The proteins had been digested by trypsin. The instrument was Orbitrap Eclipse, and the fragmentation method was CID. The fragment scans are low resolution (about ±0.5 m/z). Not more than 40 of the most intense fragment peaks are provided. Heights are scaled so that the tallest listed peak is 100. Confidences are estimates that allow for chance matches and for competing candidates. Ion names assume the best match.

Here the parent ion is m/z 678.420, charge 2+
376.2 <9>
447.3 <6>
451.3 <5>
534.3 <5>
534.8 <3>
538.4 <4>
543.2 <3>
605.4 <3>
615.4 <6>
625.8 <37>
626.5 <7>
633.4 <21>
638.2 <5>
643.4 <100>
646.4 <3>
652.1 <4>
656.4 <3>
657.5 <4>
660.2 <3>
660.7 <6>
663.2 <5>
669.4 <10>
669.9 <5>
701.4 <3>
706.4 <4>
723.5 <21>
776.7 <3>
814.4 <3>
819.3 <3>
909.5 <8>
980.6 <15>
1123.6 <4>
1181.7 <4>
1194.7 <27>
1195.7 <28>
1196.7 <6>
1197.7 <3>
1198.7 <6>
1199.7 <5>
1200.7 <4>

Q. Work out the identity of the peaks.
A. {"626.5": "y6", "723.5": "y7", "909.5": "y9", "980.6": "y10", "376.2": "b1", "447.3": "b2", "534.3": "b3", "633.4": "b4", "1181.7": "b10", "706.4": "y7-NH3", "615.4": "b4-H2O", "605.4": "a4", "669.4": "parent-H2O^2+"}

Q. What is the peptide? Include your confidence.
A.
1. (tmtpro)-AASVPPVAALR | near certain, 99%

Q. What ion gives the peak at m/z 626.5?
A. m/z 626.5 corresponds to y6, i.e. the last 6 residues (PVAALR), charge 1+.

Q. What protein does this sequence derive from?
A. Putative ABC transporter integral membrane protein (KY5_0645, A0A291Q2B4), residues 377 to 387.